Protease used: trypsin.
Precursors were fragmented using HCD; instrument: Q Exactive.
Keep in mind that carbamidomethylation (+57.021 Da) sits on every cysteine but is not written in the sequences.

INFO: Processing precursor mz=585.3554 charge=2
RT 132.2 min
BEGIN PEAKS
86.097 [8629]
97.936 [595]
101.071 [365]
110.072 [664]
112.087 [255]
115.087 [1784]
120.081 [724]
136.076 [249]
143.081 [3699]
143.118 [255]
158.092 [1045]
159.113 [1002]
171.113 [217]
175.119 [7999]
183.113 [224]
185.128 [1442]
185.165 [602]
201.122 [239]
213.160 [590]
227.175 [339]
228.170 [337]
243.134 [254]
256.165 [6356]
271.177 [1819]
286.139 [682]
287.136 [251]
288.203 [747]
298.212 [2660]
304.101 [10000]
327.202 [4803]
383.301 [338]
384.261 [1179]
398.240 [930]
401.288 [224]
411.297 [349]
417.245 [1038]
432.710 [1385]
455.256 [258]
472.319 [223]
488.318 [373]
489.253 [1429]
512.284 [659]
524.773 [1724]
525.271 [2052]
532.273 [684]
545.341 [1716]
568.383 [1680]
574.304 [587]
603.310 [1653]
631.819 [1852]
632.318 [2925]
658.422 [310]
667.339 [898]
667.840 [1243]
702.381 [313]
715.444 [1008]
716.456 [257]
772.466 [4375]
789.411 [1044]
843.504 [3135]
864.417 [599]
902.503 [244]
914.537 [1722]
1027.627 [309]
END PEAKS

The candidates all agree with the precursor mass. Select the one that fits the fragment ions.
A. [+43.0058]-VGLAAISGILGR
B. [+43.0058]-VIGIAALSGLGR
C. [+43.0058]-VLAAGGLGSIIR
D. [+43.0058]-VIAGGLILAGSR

C. Matching the b and y ions to the spectrum gives 5 for A, 5 for B, 17 for C and 7 for D.

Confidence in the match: 90%
Fragment matches:
- Imm-L/I, 86.097
- Imm-R-NH3, 112.087
- a1, 115.087
- b1, 143.081
- internal GL-CO, 143.118
- y1-NH3, 158.092
- internal GL, 171.113
- y1, 175.119
- internal SI-H2O, 183.113
- internal LA, 185.128
- internal SI, 201.122
- internal II, 227.175
- a2, 228.170
- b2, 256.165
- y2-NH3, 271.177
- y2, 288.203
- b3, 327.202
- y3-NH3, 384.261
- b4, 398.240
- y3, 401.288
- b5, 455.256
- y4, 488.318
- b6, 512.284
- y5, 545.341
- y6, 658.422
- y7, 715.444
- y8, 772.466
- y9, 843.504
- y10, 914.537
- y11, 1027.627